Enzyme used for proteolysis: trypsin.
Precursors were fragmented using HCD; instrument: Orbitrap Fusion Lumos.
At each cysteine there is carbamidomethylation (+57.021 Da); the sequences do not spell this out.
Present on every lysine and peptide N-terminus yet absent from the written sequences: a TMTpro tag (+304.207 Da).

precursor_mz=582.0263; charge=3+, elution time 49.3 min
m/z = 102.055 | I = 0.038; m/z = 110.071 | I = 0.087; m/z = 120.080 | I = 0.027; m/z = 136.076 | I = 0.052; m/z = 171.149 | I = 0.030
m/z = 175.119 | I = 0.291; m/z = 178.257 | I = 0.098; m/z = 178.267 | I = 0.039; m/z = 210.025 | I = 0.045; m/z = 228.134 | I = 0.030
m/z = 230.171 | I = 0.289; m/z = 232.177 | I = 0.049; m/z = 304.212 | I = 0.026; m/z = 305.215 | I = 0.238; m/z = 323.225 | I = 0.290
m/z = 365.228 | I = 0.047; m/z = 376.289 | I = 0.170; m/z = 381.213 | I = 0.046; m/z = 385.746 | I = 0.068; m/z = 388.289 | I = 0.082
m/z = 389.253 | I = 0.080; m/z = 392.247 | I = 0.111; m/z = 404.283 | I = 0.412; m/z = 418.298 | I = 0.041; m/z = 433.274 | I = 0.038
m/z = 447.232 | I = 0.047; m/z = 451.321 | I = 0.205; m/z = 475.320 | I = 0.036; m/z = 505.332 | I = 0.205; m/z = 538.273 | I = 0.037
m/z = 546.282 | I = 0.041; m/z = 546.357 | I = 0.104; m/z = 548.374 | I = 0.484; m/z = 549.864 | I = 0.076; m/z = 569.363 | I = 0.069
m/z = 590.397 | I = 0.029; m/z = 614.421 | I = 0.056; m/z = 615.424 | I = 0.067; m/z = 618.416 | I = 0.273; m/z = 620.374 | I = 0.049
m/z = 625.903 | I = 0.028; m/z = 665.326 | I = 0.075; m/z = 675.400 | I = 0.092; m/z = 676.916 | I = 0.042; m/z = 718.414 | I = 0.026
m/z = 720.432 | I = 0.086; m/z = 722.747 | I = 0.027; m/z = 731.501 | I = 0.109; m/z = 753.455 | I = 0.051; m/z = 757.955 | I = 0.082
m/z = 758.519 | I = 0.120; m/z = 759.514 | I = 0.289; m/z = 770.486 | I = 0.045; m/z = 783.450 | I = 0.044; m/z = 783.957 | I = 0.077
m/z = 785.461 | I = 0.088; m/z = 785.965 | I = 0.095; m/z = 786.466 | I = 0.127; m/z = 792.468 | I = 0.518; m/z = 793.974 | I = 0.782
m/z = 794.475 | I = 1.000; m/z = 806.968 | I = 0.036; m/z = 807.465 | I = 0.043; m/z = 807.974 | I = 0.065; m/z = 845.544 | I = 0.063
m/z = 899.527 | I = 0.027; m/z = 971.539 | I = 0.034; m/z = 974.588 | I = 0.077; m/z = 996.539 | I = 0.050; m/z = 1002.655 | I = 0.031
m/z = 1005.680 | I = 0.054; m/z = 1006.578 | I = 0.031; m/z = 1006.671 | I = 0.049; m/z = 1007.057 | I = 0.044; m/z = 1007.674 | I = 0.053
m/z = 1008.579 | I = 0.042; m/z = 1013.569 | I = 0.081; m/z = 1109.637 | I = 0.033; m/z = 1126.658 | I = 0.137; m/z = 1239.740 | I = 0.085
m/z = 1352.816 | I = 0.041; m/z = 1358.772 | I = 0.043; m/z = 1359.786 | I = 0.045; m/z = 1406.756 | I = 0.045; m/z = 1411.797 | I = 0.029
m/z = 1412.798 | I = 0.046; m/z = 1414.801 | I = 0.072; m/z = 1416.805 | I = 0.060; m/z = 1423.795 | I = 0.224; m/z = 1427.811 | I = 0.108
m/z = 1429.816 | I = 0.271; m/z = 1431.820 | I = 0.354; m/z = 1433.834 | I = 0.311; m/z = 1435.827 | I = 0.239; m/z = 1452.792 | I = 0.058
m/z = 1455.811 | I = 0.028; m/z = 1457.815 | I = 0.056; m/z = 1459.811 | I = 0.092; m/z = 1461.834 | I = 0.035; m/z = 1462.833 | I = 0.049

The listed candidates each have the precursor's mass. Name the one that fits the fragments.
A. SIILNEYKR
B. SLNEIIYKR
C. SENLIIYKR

Answer: A
Matched fragment ions of the b and y series: 17 for A, 11 for B and 8 for C.

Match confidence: 99%
Explained peaks:
102.055,imm. E
136.076,imm. Y
175.119,y1
304.212,y2++
305.215,whole tag
385.746,y3++
392.247,b1
505.332,b2
590.397,y2-NH3
618.416,b3
620.374,y7++
676.916,y8++
731.501,b4
753.455,y3-NH3
770.486,y3
845.544,b5
899.527,y4
974.588,b6
996.539,y5-NH3
1013.569,y5
1109.637,y6-NH3
1126.658,y6
1239.740,y7
1352.816,y8